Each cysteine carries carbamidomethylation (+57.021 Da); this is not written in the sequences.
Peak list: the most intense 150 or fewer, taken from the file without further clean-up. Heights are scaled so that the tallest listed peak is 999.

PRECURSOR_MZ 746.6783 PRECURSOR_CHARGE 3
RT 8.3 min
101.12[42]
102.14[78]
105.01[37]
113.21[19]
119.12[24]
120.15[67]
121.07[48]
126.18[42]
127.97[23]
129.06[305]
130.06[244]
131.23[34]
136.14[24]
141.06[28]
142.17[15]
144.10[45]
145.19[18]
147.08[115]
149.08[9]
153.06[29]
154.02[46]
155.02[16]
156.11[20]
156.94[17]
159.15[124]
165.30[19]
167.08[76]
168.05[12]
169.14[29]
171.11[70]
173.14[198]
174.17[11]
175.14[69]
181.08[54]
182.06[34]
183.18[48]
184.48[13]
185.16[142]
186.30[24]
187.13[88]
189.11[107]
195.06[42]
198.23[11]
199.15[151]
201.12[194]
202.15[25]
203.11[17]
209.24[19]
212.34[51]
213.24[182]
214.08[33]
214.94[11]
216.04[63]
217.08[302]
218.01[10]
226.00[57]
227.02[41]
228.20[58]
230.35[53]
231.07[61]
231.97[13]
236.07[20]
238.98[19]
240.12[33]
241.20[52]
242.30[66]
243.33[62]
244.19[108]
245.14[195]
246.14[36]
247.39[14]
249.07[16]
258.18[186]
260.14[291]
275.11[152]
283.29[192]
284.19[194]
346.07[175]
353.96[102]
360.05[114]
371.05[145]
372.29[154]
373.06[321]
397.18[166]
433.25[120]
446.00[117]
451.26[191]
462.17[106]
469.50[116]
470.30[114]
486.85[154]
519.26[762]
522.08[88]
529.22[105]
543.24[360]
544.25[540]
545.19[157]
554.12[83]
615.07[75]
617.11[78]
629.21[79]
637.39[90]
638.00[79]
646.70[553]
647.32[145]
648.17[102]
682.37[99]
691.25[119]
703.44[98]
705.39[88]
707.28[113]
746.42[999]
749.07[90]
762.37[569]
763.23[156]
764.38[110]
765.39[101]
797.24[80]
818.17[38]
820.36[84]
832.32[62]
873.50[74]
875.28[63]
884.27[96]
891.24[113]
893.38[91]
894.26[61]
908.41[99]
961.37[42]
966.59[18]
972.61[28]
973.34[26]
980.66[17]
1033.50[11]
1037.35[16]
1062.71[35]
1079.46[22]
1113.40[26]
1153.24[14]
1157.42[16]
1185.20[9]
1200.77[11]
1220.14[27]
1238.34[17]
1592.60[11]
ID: QDKPM[Oxidation]DTSVLSEEGGEPFQK
Assignment confidence: secure, 98%
Molecular formula: C94H148N24O37S
Cleavages seen: 9 of 19
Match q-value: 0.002
Order not fixed by the main ion series: Q1-D2, P4-T7, S8-L10, S11-E13, G15-E16, P17-F18
Fragment matches: a1 101.12, immonium F 120.15, y1-18 129.06, y1 147.08, a2 216.04, b2 244.19, y2-17 258.18, y4^2 260.14, y2 275.11, b3 372.29, y4 519.26, y10^2 554.12, y6 705.39, y7 762.37, y7 isotope 763.23, b7 832.32, y8-18 873.50

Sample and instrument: Proteins were subjected to digestion with trypsin. Instrument of acquisition: Orbitrap Fusion Lumos. Fragment masses are of low resolution, good to about 0.5 m/z.